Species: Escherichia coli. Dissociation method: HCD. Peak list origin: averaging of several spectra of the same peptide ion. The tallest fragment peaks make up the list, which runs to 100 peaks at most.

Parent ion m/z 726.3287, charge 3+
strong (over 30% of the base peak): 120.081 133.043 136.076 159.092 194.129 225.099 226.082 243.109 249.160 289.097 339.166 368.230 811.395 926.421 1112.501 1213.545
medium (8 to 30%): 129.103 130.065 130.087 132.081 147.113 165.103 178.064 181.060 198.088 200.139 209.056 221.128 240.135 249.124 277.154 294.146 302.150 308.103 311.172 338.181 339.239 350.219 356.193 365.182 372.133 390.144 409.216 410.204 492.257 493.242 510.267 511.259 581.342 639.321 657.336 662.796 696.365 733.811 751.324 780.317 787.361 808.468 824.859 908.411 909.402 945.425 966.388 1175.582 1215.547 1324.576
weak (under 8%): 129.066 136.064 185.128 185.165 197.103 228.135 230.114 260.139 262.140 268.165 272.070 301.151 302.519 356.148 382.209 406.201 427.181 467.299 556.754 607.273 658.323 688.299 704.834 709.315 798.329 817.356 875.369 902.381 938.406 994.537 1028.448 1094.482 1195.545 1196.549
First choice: QNLATFC[+57.0215]QTWDDENVHK[+71.0371]
Posterior probability: 60%
Peak assignments: W immonium = 159.092; b3-NH3 = 339.166; F immonium = 120.081; C(cam) immonium = 133.043; b2-NH3 = 226.082; b2-H2O = 225.099; b2 = 243.109; b4-H2O = 409.216; b3-H2O = 338.181; b3 = 356.193; b4-NH3 = 410.204; b6-H2O = 657.336; y1-H2O = 200.139; y10-H2O++ = 662.796; b5-H2O = 510.267; y10-H2O = 1324.576; internal C[+57.0215]QT = 390.144; b8-H2O = 945.425; internal C[+57.0215]QT-H2O = 372.133; y7-H2O = 909.402; b5-NH3 = 511.259; b6-NH3 = 658.323; y9-H2O = 1196.549; b7-H2O = 817.356; y14-H2O++ = 902.381